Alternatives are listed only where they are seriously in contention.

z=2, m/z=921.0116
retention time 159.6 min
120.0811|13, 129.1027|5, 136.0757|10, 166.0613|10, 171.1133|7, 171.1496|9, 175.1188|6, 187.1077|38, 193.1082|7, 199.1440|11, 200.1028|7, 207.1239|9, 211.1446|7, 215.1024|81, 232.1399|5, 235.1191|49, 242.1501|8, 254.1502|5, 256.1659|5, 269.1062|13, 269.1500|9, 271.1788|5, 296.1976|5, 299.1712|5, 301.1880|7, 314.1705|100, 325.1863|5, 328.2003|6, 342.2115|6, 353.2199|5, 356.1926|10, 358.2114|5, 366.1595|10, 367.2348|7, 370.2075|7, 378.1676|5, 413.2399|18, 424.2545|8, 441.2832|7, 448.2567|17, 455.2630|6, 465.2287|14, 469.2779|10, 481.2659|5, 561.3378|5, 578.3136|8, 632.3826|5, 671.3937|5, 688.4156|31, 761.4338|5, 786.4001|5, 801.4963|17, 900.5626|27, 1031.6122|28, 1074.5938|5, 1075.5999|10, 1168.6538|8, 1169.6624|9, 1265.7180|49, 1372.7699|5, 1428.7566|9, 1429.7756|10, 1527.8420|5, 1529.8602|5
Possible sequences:
* DVVVYPHMVIPLFVGR	0.99
PTMs: none; Elemental formula: C88H137N21O20S; Bond coverage: 11 of 15; Protein's organism: Proteus mirabilis; Stretches of unproven order: D1-V2, P11-V14
What each peak is:
mz,ion
120.0811,immonium F
136.0757,immonium Y
171.1496,internal VV-CO
175.1188,y1
187.1077,a2
199.1440,internal VV
207.1239,internal PH-CO
211.1446,internal IP
215.1024,b2
232.1399,y2
235.1191,internal PH
269.1062,internal HM
314.1705,b3
358.2114,internal PLF
366.1595,internal PHM
413.2399,b4
465.2287,internal PHMV
578.3136,internal PHMVI
671.3937,y6-NH3
688.4156,y6
801.4963,y7
900.5626,y8
1031.6122,y9
1168.6538,y10
1169.6624,y10 iso1
1265.7180,y11
1428.7566,y12
1527.8420,y13
Likely also present: LGAAGVVVVGSGIQAIFGPK, charge 2, m/z 920.54; its peaks: b2 171.1133, b3 242.1501, y3 301.1880, b5 370.2075, y4 448.2567, b6 469.2779, y5 561.3378, y11 1074.5938

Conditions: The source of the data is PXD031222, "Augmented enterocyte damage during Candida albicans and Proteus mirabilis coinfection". The study's record names Candida albicans and Proteus mirabilis HI4320. Conditions of this sample: strain: HI4320; medium: KBM cell culture medium; treatment: none (unconditioned medium); time: 5 h. The peptides result from digestion with trypsin. MS instrument: Q Exactive HF.